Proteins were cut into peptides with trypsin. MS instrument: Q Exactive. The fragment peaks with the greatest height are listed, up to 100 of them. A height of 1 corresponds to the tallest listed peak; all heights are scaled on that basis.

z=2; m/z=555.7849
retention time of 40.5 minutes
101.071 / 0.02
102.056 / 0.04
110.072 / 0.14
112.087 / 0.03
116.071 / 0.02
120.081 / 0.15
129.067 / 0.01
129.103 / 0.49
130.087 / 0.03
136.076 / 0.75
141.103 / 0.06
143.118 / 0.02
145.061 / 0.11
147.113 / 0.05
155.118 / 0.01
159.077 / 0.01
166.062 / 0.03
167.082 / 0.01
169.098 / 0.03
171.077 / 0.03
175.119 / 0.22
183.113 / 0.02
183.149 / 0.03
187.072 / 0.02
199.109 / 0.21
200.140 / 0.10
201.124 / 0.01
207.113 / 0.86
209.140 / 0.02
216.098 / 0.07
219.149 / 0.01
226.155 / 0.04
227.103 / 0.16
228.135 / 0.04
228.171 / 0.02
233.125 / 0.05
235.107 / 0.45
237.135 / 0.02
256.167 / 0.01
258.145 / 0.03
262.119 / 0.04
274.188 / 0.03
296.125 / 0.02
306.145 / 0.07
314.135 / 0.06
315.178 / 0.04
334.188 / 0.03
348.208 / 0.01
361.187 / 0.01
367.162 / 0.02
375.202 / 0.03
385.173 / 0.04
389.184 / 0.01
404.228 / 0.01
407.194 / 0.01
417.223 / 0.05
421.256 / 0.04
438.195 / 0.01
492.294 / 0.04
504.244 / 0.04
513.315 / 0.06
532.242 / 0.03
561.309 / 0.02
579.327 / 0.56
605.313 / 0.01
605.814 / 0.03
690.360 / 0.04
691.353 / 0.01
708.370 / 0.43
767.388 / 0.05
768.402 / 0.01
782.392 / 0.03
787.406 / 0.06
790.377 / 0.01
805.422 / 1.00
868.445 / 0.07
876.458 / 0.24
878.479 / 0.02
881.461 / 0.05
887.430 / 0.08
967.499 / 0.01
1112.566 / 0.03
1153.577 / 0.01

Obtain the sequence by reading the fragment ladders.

The precursor at m/z 555.7849, charge 2+, has a neutral mass of 1109.555 Da.

y series, read from the C-terminus, beginning at water plus a proton (19.018):
y1 175.119: +156.101 = R
y2 274.188: +99.069 = V
y3 421.256: +147.068 = F
y4 492.294: +71.038 = A
y5 579.327: +87.033 = S
y6 708.370: +129.043 = E
y7 805.422: +97.052 = P
y8 876.458: +71.036 = A
From: last y ion; to: whole peptide (MH+); difference: 234.10 = a gap (could be A + Y, or F + S, or H + P, in either order)

b-ion series, N-terminus onward, starting at 1.007 (a proton):
b2 235.107: +234.100 = a gap (could be A + Y, or F + S, or H + P, in either order)
b3 306.145: +71.038 = A
b5 532.242: +226.097 = a gap (could be E + P, in either order)

Sequence with mass gaps: [234.100]APESAFVR.

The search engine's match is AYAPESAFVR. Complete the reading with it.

234.100 = AY (calculated 234.100)
Its calculated mass is 1109.551 Da, and the precursor gives 1109.555.

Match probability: 0.99
Fragment assignments:
  175.12 y1
  274.19 y2
  421.26 y3
  492.29 y4
  579.33 y5
  708.37 y6
  805.42 y7
  876.46 y8
  235.11 b2
  306.15 b3
  532.24 b5
  404.23 y3-NH3
  690.36 y6-H2O
  787.41 y7-H2O
  207.11 a2
  504.24 a5
  141.10 AP-CO internal
  159.08 SA internal
  169.10 AP internal
  199.11 PE-CO internal
  227.10 PE internal
  296.13 PES-H2O internal
  314.14 PES internal
  385.17 APES internal
  102.06 E immonium
  112.09 R-NH3 immonium
  120.08 F immonium
  136.08 Y immonium
Likely also present: SGAVIPHVYAAGEVTGGVHGANR/4 at m/z 555.54, with b2 145.06, b3 216.10, y4 417.22, y8 767.39, y9 868.45, y12 1153.58